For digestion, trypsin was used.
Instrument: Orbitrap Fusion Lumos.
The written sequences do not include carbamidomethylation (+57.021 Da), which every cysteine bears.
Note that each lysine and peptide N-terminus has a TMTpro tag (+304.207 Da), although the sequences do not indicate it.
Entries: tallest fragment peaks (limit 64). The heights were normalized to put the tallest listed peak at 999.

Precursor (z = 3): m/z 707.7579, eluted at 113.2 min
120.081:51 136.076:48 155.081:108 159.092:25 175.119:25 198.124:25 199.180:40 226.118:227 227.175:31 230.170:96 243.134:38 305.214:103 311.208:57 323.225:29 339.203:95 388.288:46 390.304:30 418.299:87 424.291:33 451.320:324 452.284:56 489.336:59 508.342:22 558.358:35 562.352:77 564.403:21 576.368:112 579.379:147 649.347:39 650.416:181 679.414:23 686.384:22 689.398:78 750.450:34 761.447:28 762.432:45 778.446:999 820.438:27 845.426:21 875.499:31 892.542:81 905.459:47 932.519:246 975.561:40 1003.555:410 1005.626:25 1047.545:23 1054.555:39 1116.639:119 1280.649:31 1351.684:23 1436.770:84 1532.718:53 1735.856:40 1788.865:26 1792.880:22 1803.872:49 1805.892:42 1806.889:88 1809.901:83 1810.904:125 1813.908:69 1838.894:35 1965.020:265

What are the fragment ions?
m/z 451.32: y1 +K
m/z 579.38: y2 +Q
m/z 650.42: y3 +A
m/z 892.54: y5 +LE
m/z 1005.63: y6 +L
m/z 418.30: b1 +I
m/z 489.34: b2 +A
m/z 576.37: b3 +S
m/z 778.45: b5 +MA
m/z 875.50: b6 +P
m/z 932.52: b7 +G
m/z 1003.56: b8 +A
m/z 1116.64: b9 +L
m/z 562.35: y2-NH3
m/z 761.45: y4-H2O
m/z 762.43: y4-NH3
m/z 558.36: b3-H2O
m/z 689.40: b4-H2O
m/z 390.30: a1
m/z 750.45: a5
m/z 975.56: a8
m/z 155.08: int. PG
m/z 199.18: int. LL-CO
m/z 226.12: int. APG
m/z 227.18: int. LL
m/z 243.13: int. LE
m/z 339.20: int. PGAL
m/z 452.28: int. PGALL
m/z 305.21: tag ion

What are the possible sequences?
IASMAPGALLLEAQK
Confidence: 99%

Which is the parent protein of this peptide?
Vacuolar protein sorting-associated protein 16 homolog (Vps16, Q920Q4), residues 340 to 354.

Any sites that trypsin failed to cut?
No missed cleavages.

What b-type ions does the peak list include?
b1, b2, b3, b5, b6, b7, b8 and b9.

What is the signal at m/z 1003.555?
At m/z 1003.555 the ion is b8, which denotes the first 8 residues (IASMAPGA), charge 1+.